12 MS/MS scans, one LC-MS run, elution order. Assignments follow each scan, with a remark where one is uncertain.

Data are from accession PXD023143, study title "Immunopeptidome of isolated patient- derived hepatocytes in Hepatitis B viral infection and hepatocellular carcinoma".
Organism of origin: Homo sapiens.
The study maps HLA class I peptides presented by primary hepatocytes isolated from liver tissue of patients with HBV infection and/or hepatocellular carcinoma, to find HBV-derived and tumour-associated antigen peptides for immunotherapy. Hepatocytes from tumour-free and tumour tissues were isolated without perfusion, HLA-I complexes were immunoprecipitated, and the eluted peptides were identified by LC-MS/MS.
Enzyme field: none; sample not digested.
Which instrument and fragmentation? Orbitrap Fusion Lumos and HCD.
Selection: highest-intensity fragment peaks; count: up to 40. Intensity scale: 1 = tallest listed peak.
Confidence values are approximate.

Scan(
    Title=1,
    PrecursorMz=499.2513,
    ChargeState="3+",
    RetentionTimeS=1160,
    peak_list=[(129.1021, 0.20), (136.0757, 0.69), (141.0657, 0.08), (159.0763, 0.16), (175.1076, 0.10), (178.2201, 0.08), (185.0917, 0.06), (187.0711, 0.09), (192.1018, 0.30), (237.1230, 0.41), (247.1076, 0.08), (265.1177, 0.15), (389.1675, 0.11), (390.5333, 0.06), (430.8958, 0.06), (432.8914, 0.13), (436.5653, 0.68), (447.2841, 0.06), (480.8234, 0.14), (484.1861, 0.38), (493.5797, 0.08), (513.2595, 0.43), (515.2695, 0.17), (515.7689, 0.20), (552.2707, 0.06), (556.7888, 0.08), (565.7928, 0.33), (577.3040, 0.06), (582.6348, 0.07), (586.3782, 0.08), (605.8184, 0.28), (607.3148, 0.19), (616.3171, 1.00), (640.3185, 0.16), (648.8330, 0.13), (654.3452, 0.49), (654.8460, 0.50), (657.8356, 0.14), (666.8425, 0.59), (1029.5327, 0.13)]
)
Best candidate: YTTTSSSSRKSYK (90%)
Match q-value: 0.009
Peak identities: 129.10 is y1-18; 136.08 is Imm-Y; 237.12 is a2; 247.11 is b2-18; 265.12 is b2; 493.58 is precursor-17^3+; 515.27 is y9^2+; 515.77 is y9^2+ iso1; 556.79 is y10-18^2+; 565.79 is y10^2+; 607.31 is y11-18^2+; 616.32 is y11^2+; 657.84 is y12-18^2+; 666.84 is y12^2+; 1029.53 is y9

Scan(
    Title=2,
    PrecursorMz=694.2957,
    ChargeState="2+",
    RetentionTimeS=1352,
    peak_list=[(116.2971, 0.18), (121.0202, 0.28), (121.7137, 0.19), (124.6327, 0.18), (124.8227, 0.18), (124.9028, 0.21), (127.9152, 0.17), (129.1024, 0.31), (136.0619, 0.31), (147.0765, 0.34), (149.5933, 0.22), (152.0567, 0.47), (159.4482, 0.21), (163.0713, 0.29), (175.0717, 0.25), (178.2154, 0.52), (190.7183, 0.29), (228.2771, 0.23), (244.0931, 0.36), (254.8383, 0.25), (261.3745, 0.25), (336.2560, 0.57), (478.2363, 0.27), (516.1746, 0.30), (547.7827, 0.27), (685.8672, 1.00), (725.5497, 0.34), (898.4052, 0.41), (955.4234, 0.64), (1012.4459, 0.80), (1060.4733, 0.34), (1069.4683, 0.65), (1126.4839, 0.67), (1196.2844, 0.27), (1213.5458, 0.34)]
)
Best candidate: SSSGGGGGGGRFSSSSG (90%)
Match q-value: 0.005 | From protein: Keratin, type I cytoskeletal 9 (KRT9, P35527)
Peak identities: 147.08 is a2; 163.07 is y2; 175.07 is b2; 244.09 is b3-18; 898.41 is y10; 955.42 is y11; 1012.45 is y12; 1069.47 is y13; 1126.48 is y14

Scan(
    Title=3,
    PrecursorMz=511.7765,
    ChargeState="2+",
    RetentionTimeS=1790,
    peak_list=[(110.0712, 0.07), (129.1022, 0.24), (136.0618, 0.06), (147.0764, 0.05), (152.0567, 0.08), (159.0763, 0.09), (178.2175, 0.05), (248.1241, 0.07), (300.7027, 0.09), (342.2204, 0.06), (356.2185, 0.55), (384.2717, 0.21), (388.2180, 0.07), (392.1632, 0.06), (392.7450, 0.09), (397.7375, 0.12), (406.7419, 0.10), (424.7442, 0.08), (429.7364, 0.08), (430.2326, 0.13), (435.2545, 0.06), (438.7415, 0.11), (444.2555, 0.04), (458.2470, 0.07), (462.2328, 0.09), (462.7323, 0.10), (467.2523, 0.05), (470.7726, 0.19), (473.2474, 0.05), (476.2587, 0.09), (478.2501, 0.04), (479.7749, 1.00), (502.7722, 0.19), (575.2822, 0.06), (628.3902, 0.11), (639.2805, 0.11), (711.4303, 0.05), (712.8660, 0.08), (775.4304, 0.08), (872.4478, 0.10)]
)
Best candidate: RVKPFM[Oxidation]TGA (85%); something else (15%)
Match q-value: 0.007
Peak identities: 147.08 is y2; 248.12 is y3; 384.27 is b3; 388.22 is b6^2+; 392.16 is int(PFM[Oxidation]); 429.74 is b7-18^2+; 430.23 is b7-17^2+; 438.74 is b7^2+; 458.25 is b8-18^2+; 467.25 is b8^2+; 479.77 is precursor-64^2+; 502.77 is precursor-18^2+; 575.28 is y6-64; 628.39 is b5; 639.28 is y6; 711.43 is b6-64; 775.43 is b6

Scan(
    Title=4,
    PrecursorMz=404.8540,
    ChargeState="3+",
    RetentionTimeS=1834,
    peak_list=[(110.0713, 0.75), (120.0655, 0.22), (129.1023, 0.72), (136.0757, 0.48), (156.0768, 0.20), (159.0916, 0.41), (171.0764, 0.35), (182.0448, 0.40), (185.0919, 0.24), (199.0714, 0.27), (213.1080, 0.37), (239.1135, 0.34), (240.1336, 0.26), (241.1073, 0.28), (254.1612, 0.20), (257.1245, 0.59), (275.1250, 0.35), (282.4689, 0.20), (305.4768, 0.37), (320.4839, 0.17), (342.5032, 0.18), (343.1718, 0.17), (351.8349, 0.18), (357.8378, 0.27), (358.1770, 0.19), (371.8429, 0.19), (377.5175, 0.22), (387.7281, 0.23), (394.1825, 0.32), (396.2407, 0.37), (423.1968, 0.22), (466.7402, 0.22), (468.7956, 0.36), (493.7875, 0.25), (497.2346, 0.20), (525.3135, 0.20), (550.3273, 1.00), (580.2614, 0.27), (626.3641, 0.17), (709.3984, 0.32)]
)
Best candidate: DM[Oxidation]EKIWHHT (99%)
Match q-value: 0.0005
Peak identities: 110.07 is Imm-H; 120.07 is y1; 159.09 is Imm-W; 199.07 is b2-64; 239.11 is y2-18; 257.12 is y2; 394.18 is y3; 466.74 is y7-18^2+; 580.26 is y4

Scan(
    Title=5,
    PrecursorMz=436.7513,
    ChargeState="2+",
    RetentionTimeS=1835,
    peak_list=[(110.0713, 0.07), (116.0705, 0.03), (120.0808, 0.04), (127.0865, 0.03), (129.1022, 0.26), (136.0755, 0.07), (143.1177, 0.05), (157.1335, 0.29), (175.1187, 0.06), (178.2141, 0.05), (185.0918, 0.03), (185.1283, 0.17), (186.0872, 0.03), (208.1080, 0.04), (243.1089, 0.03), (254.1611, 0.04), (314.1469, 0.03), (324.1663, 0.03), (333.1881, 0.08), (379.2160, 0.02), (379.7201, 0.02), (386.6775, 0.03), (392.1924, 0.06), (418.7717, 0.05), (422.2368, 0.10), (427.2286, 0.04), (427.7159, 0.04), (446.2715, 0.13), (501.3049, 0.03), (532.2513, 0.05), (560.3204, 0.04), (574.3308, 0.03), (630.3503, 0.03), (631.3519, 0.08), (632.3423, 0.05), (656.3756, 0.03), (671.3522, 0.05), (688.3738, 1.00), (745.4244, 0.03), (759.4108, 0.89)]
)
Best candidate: LAGGQGTRL (98%)
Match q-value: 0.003
Peak identities: 157.13 is a2; 185.13 is b2; 186.09 is int(GQ); 243.11 is int(GGQ); 314.15 is int(AGGQ); 427.23 is b5; 446.27 is y4; 574.33 is y5; 631.35 is y6; 671.35 is y7-17; 688.37 is y7; 759.41 is y8

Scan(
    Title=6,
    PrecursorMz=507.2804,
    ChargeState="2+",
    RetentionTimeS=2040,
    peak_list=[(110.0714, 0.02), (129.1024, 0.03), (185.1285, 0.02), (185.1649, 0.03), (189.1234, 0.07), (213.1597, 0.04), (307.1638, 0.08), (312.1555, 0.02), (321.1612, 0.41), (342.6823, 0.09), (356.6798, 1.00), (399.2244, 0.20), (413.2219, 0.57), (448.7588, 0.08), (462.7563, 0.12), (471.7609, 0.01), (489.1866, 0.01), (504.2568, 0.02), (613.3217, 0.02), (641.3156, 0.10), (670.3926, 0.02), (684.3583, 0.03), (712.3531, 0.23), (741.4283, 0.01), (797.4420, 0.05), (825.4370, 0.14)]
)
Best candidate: RPYSHALVA (99%)
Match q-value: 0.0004 | From protein: Large ribosomal subunit protein eL27 (RPL27, P61353)
Peak identities: 110.07 is Imm-H; 185.13 is int(AL); 185.16 is int(LV-28); 189.12 is y2; 213.16 is int(LV); 312.16 is b5-18^2+; 321.16 is b5^2+; 356.68 is b6^2+; 413.22 is b7^2+; 462.76 is b8^2+; 504.26 is b4; 613.32 is a5; 641.32 is b5; 684.36 is a6; 712.35 is b6; 797.44 is a7; 825.44 is b7

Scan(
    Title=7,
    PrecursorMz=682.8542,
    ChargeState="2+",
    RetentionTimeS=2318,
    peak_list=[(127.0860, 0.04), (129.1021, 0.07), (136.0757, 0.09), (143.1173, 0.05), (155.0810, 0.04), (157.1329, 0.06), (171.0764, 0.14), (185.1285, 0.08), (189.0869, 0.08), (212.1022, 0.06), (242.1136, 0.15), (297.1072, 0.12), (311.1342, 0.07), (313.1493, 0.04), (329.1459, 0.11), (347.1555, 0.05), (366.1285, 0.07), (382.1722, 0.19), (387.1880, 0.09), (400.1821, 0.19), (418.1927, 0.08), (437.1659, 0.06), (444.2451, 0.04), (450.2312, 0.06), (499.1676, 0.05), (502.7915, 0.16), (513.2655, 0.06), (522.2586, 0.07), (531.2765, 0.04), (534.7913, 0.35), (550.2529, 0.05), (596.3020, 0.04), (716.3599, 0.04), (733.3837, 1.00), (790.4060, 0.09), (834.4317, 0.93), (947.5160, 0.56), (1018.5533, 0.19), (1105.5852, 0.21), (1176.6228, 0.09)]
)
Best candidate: STASAITPSVSRTS (99%)
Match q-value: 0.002 | From protein: Keratin, type II cytoskeletal 5 (KRT5, P13647)
Peak identities: 157.13 is int(AI-28); 171.08 is b2-18; 185.13 is int(AI); 189.09 is b2; 242.11 is b3-18; 329.15 is b4-18; 347.16 is b4; 400.18 is b5-18; 418.19 is b5; 450.23 is y4; 513.27 is b6-18; 531.28 is b6; 716.36 is y7-17; 733.38 is y7; 834.43 is y8; 947.52 is y9; 1018.55 is y10; 1105.59 is y11; 1176.62 is y12

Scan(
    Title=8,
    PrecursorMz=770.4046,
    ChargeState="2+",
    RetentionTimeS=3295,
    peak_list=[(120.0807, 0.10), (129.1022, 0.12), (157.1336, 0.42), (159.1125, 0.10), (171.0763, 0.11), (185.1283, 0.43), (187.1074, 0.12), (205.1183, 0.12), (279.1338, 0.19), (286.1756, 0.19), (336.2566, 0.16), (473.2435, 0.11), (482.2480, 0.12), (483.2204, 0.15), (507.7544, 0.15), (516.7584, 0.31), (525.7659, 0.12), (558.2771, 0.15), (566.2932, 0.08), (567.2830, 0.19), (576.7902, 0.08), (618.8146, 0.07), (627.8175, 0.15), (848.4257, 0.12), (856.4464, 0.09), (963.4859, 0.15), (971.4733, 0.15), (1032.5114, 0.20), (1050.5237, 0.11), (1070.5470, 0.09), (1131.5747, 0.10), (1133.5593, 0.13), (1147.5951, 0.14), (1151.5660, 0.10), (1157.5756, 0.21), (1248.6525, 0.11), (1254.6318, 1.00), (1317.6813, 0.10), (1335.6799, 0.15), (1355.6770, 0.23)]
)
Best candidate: AITPSVSRTSFTSVS (99%)
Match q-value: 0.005 | From protein: Keratin, type II cytoskeletal 5 (KRT5, P13647)
Peak identities: 120.08 is Imm-F; 157.13 is a2; 185.13 is b2; 187.11 is y2-18; 205.12 is y2; 286.18 is b3; 618.81 is y12-18^2+; 627.82 is y12^2+; 971.47 is y9; 1070.55 is y10; 1147.60 is b11; 1157.58 is y11; 1248.65 is b12; 1254.63 is y12; 1317.68 is b13-18; 1335.68 is b13; 1355.68 is y13

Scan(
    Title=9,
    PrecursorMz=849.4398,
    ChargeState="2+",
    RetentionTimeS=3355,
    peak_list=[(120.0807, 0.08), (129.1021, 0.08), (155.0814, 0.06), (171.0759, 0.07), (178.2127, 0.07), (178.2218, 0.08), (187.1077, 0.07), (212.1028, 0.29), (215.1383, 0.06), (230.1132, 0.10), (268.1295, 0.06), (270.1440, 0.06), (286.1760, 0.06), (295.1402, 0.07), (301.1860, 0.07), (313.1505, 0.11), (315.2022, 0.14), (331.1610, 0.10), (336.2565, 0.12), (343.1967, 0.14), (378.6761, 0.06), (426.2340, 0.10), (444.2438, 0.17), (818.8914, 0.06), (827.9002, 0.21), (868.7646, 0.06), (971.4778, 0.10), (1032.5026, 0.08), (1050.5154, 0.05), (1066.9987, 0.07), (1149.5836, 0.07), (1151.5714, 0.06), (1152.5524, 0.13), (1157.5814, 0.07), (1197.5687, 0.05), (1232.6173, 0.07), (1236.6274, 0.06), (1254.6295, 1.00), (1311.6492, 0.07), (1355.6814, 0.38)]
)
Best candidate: ASAITPSVSRTSFTSVS (90%)
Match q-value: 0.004 | From protein: Keratin, type II cytoskeletal 5 (KRT5, P13647)
Peak identities: 120.08 is Imm-F; 187.11 is y2-18; 212.10 is b3-18; 215.14 is int(IT); 230.11 is b3; 286.18 is int(AIT); 315.20 is a4; 343.20 is b4; 426.23 is b5-18; 444.24 is b5; 971.48 is y9; 1157.58 is y11; 1236.63 is y12-18; 1254.63 is y12; 1355.68 is y13

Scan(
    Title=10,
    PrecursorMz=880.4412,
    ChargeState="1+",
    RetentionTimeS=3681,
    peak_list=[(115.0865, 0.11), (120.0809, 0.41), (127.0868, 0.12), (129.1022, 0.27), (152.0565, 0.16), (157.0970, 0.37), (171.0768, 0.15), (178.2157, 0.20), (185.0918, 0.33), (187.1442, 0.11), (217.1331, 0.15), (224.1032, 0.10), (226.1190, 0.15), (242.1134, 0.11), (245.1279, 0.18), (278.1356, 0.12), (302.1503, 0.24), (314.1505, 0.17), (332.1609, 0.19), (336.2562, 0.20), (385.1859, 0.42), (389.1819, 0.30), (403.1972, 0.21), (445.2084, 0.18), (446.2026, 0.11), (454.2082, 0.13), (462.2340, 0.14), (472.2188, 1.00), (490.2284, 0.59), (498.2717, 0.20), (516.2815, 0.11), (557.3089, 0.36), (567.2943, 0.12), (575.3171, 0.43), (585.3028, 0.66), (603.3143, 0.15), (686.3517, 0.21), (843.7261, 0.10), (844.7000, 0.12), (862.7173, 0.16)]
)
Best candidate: SPFGTITSA (95%)
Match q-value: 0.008
Peak identities: 120.08 is Imm-F; 157.10 is a2; 185.09 is b2; 217.13 is int(PF-28); 245.13 is int(PF); 278.14 is y3; 302.15 is int(PFG); 332.16 is b3; 389.18 is b4; 403.20 is int(PFGT); 462.23 is a5; 472.22 is b5-18; 490.23 is b5; 516.28 is int(PFGTI); 575.32 is a6; 585.30 is b6-18; 603.31 is b6; 686.35 is b7-18

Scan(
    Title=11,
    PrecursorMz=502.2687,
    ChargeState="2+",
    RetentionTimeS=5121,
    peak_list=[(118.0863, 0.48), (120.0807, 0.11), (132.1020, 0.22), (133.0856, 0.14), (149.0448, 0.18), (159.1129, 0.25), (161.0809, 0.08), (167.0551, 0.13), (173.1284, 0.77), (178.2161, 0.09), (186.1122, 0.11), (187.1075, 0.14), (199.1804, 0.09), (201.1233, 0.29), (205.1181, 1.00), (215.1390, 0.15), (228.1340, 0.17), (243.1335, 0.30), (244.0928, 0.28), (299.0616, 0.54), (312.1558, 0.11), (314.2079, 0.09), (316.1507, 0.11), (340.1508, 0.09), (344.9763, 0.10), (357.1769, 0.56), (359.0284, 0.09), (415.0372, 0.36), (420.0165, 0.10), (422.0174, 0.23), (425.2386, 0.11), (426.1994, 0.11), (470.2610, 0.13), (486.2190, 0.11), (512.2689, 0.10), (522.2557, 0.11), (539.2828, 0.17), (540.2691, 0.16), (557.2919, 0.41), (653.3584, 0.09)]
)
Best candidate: SLLNEIESV (45%); LNELTVESV (30%); VEQISLESV (15%)
More than one peptide fits the precursor and some of the fragments.
Peak identities (best match): 118.09 is y1; 173.13 is a2; 187.11 is y2-18; 201.12 is b2; 205.12 is y2; 215.14 is int(EI-28); 228.13 is int(LN); 243.13 is int(EI); 244.09 is int(NE); 314.21 is b3; 316.15 is y3-18; 357.18 is int(LNE); 470.26 is int(LLNE); 486.22 is int(NEIE); 539.28 is b5-18; 540.27 is b5-17; 557.29 is b5

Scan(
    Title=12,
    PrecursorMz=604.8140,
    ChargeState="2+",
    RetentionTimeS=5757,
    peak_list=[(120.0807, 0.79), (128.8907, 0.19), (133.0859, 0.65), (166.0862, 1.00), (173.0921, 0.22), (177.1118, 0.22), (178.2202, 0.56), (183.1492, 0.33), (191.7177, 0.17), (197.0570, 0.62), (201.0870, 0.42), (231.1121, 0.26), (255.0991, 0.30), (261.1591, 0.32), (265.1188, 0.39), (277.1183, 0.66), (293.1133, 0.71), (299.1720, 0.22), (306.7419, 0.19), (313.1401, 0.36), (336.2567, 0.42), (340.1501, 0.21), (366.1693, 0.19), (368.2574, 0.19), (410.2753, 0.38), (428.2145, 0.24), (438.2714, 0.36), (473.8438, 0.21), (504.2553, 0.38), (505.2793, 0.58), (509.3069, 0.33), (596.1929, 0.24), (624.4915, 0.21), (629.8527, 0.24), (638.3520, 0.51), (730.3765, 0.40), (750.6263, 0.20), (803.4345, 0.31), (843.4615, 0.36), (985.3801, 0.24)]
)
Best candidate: EYLPIGGLAEF (85%); something else (15%)
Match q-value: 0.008 | From protein: Aspartate aminotransferase, mitochondrial (GOT2, P00505)
Peak identities: 120.08 is Imm-F; 166.09 is y1; 265.12 is a2; 277.12 is y2-18; 293.11 is b2; 299.17 is int(GGLA); 366.17 is y3; 438.27 is int(PIGGL); 509.31 is int(PIGGLA); 730.38 is b7; 803.43 is y8; 843.46 is b8